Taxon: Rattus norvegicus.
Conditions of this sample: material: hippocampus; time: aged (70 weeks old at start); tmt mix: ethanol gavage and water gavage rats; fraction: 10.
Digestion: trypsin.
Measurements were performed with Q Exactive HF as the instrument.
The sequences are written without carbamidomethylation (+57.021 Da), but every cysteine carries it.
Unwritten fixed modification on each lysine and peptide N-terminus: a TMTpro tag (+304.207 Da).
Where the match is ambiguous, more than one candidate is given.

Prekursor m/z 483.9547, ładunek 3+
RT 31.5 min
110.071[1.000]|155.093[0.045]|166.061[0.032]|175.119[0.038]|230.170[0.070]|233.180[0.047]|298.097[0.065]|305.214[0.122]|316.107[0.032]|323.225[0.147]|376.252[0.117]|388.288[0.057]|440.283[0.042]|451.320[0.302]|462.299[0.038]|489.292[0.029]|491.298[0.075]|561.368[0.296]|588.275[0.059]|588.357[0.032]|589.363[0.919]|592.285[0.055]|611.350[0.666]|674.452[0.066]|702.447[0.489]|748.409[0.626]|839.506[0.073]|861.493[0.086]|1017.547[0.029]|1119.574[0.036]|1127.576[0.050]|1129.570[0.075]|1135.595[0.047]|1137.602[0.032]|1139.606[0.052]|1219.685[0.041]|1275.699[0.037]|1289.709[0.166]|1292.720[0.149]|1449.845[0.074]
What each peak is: 451.32 y1 +K, 611.35 y2 +C, 748.41 y3 +H, 861.49 y4 +I, 376.25 b1 +A, 589.36 b3 +NV, 702.45 b4 +I, 839.51 b5 +H, 462.30 a2, 561.37 a3, 674.45 a4, 1449.85 precursor, 298.10 internal-HC, 110.07 imm H, 305.21 whole tag
Best candidate: ANVIHCK - 99%
Molecular formula: C51[13C]14H110N14[15N]4O16S; Monoisotopic mass: 1448.8419 Da; Precursor error: +0.3 ppm; Explained intensity: 77%; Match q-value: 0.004; Species: Rattus norvegicus; Peptide ends: one end was not made by the enzyme